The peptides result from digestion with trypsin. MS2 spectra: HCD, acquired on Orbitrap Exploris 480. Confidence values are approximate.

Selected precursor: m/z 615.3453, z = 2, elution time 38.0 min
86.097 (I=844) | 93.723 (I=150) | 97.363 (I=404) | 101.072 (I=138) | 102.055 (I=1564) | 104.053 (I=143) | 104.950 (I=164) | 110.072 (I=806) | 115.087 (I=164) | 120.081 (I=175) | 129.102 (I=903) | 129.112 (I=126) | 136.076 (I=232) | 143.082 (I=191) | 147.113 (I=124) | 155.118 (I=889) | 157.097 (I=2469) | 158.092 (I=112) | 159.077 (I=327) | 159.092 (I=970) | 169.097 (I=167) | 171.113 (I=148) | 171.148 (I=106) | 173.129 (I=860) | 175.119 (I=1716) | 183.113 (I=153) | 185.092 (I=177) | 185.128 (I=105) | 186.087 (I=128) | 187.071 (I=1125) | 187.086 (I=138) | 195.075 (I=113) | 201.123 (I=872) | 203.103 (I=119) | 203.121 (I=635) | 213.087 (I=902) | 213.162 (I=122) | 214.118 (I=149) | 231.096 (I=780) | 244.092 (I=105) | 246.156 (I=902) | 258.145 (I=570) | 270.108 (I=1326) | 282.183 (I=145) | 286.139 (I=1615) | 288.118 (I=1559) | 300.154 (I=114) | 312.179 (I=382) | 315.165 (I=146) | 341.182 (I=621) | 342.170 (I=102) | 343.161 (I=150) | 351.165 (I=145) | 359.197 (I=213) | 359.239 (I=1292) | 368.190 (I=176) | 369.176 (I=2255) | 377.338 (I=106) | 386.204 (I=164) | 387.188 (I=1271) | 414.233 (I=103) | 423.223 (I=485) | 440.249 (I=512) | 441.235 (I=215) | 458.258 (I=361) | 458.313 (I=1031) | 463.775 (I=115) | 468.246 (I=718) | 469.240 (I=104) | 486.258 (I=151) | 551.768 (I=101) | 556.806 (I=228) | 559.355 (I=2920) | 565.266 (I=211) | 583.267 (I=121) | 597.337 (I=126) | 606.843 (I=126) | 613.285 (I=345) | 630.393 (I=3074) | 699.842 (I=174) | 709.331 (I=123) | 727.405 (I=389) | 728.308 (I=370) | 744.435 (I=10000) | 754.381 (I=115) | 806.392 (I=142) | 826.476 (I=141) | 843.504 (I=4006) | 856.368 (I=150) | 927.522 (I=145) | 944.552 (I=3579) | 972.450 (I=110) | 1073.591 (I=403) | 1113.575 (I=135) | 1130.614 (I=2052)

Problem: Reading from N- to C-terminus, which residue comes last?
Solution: It is arginine (R).

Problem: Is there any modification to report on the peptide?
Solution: Negative.

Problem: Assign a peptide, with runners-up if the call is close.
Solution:
#1 VGETVNATVLAR (very strong)

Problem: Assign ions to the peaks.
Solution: y7 = 744.435; y8 = 843.504; y9 = 944.552; y6 = 630.393; y5 = 559.355; b2 = 157.097; b4-H2O = 369.176; y11 = 1130.614; y1 = 175.119; b3 = 286.139; immonium E = 102.055; int(GET) = 288.118; int(GET-H2O) = 270.108; y3 = 359.239; b4 = 387.188; int(GE) = 187.071; y4 = 458.313; a2 = 129.102; int(ET-H2O) = 213.087; y2 = 246.156; int(TV) = 201.123; int(TV-CO) = 173.129; immonium L/I = 86.097; int(ET) = 231.096; b5-H2O = 468.246; a3 = 258.145; y10 = 1073.591; y7-NH3 = 727.405; a5 = 458.258; int(GE-CO) = 159.077; y11-H2O 2+ = 556.806; int(TVNA) = 386.204; int(TV-H2O) = 183.113; b5 = 486.258; int(VN) = 214.118; int(TVN) = 315.165; y9-NH3 = 927.522; y8-NH3 = 826.476; int(NA) = 186.087; b6-NH3 = 583.267; int(ET-CO) = 203.103; y9-H2O 2+ = 463.775; y1-NH3 = 158.092; int(LA) = 185.128

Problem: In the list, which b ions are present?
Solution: b2, b3, b4 and b5.

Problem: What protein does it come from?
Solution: Alpha-2-macroglobulin domain protein (Pden_2364, A1B4L0), residues 622 to 633.

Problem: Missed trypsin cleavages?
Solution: None.

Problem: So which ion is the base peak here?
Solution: m/z 744.435: y7, the last 7 residues (NATVLAR), charge 1+.